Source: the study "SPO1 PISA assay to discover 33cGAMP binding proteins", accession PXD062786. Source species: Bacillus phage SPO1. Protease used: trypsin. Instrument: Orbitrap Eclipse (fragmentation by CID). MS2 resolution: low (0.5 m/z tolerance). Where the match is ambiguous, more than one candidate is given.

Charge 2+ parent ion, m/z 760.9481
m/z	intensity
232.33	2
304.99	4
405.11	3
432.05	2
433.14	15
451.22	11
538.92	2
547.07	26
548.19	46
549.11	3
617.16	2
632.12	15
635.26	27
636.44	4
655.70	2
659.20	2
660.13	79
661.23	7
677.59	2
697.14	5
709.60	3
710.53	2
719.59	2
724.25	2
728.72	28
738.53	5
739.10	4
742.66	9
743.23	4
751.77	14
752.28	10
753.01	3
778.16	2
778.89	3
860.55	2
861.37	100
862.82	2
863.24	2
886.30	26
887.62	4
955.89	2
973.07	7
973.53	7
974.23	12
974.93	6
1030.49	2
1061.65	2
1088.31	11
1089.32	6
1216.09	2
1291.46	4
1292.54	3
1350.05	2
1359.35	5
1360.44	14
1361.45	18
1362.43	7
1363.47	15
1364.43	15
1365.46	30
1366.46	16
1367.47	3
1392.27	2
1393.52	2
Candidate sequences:
* [TMTpro]-QNLPESPK[TMTpro] - 99%
Modifications: a TMTpro tag on the N-terminus and a TMTpro tag on K8 | Elemental formula: C55[13C]14H115N13[15N]4O20 | Calculated mass: 1519.8855 Da | Share of listed intensity explained: 61% | Stretches of unproven order: P4-E5
Assigned peaks: 405.11 = a(1); 433.14 = b(1); 451.22 = y(1); 547.07 = b(2); 548.19 = y(2); 549.11 = y(2) isotope; 617.16 = y(3)-H2O; 632.12 = a(3); 635.26 = y(3); 636.44 = y(3) isotope; 660.13 = b(3); 661.23 = b(3) isotope; 751.77 = p-H2O++; 861.37 = y(5); 886.30 = b(5); 973.53 = b(6); 974.23 = y(6); 1088.31 = y(7); 1089.32 = y(7) isotope